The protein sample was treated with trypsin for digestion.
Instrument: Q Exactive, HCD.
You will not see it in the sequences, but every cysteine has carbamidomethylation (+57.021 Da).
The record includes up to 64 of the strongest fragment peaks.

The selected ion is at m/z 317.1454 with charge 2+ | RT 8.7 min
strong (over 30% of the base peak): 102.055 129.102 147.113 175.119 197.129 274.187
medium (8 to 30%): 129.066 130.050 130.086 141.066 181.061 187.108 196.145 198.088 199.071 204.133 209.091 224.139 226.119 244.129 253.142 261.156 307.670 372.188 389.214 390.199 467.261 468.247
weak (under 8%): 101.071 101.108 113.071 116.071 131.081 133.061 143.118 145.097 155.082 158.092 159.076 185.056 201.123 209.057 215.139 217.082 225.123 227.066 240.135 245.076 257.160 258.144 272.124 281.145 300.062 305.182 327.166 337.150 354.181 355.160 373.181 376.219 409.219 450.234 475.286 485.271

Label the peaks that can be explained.
101.108 = imm(K) | 102.055 = a1 | 129.102 = y1-18 | 130.050 = b1 | 130.086 = y1-17 | 147.113 = y1 | 187.108 = y2-17 | 204.133 = y2 | 217.082 = a2 | 227.066 = b2-18 | 244.129 = y3-17 | 245.076 = b2 | 261.156 = y3 | 372.188 = y5-17 | 389.214 = y5

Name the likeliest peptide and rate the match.
[Acetyl]-SDAGGGK, probability 0.95

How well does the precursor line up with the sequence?
Compared with the calculated m/z (317.1456), the error amounts to -0.5 ppm.

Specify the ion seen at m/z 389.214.
The m/z 389.214 peak is y5, meaning the last 5 residues (AGGGK), charge 1+.